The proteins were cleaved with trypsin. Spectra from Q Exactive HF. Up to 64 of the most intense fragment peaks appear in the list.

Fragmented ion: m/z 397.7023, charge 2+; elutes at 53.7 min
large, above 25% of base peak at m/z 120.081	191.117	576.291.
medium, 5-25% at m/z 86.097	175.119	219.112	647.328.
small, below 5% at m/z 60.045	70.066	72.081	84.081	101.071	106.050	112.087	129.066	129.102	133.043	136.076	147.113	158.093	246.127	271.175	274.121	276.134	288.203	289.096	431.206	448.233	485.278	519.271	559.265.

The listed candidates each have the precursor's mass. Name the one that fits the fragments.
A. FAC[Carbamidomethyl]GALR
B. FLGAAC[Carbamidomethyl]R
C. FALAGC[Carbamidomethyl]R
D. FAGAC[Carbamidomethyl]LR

(D)

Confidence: confident
Labelled peaks:
  86.097 immonium L/I
  101.071 internal-AG-CO
  112.087 immonium R-NH3
  120.081 immonium F
  129.066 internal-AG
  133.043 immonium C(cam)
  158.093 y1-NH3+
  175.119 y1+
  191.117 a2+
  219.112 b2+
  246.127 internal-C[Carbamidomethyl]L-CO
  271.175 y2-NH3+
  274.121 internal-C[Carbamidomethyl]L
  276.134 b3+
  288.203 y2+
  289.096 internal-GAC[Carbamidomethyl]
  431.206 y3-NH3+
  448.233 y3+
  519.271 y4+
  559.265 y5-NH3+
  576.291 y5+
  647.328 y6+